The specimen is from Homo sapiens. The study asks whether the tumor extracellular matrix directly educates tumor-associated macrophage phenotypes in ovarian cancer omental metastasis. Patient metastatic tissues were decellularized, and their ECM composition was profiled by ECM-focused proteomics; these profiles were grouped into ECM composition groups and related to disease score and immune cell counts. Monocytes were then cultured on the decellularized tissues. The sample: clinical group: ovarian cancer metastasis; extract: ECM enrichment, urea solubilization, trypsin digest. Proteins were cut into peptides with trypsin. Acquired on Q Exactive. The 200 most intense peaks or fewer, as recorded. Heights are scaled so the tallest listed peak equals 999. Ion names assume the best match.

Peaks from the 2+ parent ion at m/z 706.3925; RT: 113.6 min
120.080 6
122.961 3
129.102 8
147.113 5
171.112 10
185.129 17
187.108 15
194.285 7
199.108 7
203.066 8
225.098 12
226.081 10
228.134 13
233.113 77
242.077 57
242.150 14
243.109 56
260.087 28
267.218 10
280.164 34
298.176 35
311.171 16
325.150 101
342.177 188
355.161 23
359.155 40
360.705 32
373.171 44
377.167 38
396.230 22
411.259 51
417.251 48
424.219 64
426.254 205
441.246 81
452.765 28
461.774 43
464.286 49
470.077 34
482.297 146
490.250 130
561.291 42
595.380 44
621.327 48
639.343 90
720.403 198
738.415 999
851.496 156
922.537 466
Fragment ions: 738.415 (b7); 922.537 (b9); 720.403 (b7-H2O); 342.177 (b3); 851.496 (b8); 482.297 (internal PTVLA); 490.250 (y5); 325.150 (b3-NH3); 639.343 (b6); 441.246 (b4); 233.113 (y2); 424.219 (b4-NH3); 242.077 (internal GSD-H2O); 243.109 (b2); 411.259 (internal PTVL); 621.327 (b6-H2O); 595.380 (internal PTVLAL); 373.171 (internal LGSD); 561.291 (y6); 359.155 (y4-H2O); 377.167 (y4); 298.176 (internal VPT); 280.164 (internal VPT-H2O); 260.087 (internal GSD); 185.129 (internal LA); 242.150 (internal ALG); 225.098 (b2-H2O); 226.081 (b2-NH3); 171.112 (internal LG); 203.066 (internal SD); 199.108 (internal PT)
Possible identities:
* QNVVPTVLALGSDV [99%]
PTMs: none
Formula: C62H106N16O21
Precursor mass error: -1.0 ppm
Bond coverage: 9 of 13
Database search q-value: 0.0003
Species: Homo sapiens
Measured neutral mass: 1410.770 Da
Order taken from the database: Q1-N2, P5-T6, G11-S12, D13-V14